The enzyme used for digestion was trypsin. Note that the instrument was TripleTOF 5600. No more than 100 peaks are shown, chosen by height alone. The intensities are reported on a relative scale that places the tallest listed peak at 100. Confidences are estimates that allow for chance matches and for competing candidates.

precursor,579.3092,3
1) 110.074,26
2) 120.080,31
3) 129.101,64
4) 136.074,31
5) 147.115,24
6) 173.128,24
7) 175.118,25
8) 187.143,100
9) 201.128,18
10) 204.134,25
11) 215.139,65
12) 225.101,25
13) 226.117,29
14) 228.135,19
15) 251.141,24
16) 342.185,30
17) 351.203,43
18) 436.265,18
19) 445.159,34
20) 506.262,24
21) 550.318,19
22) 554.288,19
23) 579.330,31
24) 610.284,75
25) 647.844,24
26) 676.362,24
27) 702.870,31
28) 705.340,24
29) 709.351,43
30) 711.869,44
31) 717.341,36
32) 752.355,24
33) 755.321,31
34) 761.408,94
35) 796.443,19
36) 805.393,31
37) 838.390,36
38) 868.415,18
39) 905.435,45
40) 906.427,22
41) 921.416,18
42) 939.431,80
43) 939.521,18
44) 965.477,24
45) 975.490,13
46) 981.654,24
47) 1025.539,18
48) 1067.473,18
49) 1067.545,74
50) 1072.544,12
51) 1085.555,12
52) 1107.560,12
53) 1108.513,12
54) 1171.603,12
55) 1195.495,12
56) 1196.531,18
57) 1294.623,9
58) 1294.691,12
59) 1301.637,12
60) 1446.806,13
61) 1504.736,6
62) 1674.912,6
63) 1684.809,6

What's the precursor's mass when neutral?
1734.906 Da, which is the difference m/z − 1.00728 multiplied by 3.

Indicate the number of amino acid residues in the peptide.
16 amino acid residues.

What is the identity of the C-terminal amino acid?
Lysine (K)

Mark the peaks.
120.080 immonium F | 129.101 y1-H2O | 147.115 y1 | 187.143 a2 | 204.134 y2 | 215.139 b2 | 225.101 y4-NH3++ | 228.135 internal VQ | 351.203 y3 | 610.284 y6 | 647.844 y12++ | 702.870 y13-H2O++ | 709.351 y7 | 711.869 y13++ | 761.408 y14++ | 838.390 y8 | 921.416 y9-H2O | 939.431 y9 | 1067.545 y10 | 1294.691 y12 | 1504.736 y14-NH3

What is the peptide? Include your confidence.
TLVQNLKTEVSGDFGK (near certain)

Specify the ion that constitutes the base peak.
m/z 187.143: a2, the first 2 residues (TL), charge 1+, minus CO.

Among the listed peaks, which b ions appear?
b2.